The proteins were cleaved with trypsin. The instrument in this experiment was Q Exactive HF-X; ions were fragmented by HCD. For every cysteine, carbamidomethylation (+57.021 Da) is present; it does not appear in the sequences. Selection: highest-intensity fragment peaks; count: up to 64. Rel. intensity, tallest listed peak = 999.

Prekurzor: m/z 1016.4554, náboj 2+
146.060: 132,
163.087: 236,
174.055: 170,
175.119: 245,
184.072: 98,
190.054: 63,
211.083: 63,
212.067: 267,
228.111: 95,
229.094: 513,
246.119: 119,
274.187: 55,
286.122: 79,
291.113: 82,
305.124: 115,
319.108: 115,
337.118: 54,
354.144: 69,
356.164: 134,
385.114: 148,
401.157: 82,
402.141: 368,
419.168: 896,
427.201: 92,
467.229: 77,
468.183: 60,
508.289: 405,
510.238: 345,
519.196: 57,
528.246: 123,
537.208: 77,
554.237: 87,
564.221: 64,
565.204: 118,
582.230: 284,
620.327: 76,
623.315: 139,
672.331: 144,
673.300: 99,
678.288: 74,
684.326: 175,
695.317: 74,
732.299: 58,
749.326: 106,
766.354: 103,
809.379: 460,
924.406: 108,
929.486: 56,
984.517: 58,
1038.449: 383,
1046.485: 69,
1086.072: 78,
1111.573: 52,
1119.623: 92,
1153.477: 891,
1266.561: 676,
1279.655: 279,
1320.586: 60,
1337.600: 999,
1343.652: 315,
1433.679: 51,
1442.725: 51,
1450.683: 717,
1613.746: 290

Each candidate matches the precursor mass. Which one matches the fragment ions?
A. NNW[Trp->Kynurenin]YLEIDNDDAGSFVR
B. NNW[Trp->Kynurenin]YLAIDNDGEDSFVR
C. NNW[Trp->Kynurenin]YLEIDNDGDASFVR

Candidate B: NNW[Trp->Kynurenin]YLAIDNDGEDSFVR. Matching b and y ions: 10 for A, 17 for B and 10 for C.

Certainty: high
Assignments: 175.12 = y1; 211.08 = b2-H2O; 212.07 = b2-NH3; 229.09 = b2; 274.19 = y2; 305.12 = int NW[Trp->Kynurenin]; 354.14 = int W[Trp->Kynurenin]Y; 401.16 = b3-H2O; 402.14 = b3-NH3; 419.17 = b3; 467.23 = int W[Trp->Kynurenin]YL; 508.29 = y4; 554.24 = a4; 564.22 = b4-H2O; 565.20 = b4-NH3; 582.23 = b4; 623.32 = y5; 678.29 = b5-NH3; 695.32 = b5; 749.33 = b6-NH3; 766.35 = b6; 809.38 = y7; 924.41 = y8; 1038.45 = y9; 1153.48 = y10; 1266.56 = y11; 1337.60 = y12; 1450.68 = y13; 1613.75 = y14